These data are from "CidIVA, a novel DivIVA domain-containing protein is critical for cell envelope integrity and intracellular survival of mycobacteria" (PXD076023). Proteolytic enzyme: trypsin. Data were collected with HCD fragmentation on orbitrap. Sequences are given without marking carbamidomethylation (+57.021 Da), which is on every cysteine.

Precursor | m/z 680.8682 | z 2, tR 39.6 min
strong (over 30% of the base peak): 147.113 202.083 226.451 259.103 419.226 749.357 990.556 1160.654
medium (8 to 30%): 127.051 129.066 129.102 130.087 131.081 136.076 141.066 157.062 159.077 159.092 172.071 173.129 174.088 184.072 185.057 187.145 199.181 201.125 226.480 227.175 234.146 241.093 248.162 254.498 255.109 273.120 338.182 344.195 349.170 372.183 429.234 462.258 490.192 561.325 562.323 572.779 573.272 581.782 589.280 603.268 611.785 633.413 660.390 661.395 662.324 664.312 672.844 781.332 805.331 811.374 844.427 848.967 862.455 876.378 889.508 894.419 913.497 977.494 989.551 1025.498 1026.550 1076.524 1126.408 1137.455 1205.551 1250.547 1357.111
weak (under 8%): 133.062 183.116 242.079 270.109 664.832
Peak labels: y1 +K = 147.113 | y2 +S = 234.146 | y3 +D = 349.170 | y4 +L = 462.258 | y5 +V = 561.325 | y6 +V = 660.390 | y9 +TDI = 989.551 | b2 +NS = 202.083 | b3 +G = 259.103 | b4 +I = 372.183 | y1-H2O = 129.102 | y1-NH3 = 130.087 | b2-H2O = 184.072 | b2-NH3 = 185.057 | b3-H2O = 241.093 | b3-NH3 = 242.079 | a2 = 174.088 | a4 = 344.195 | internal TDIV = 429.234
Peptide candidates:
#1 NSGITDIVVLDSK (confidence 0.99)
Theoretical neutral mass: 1359.7246 Da
Precursor mass error: -2.0 ppm
Share of listed intensity explained: 33%
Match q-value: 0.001
Observed mass: 1359.722 Da
Stretches of unproven order: N1-S2, T5-I7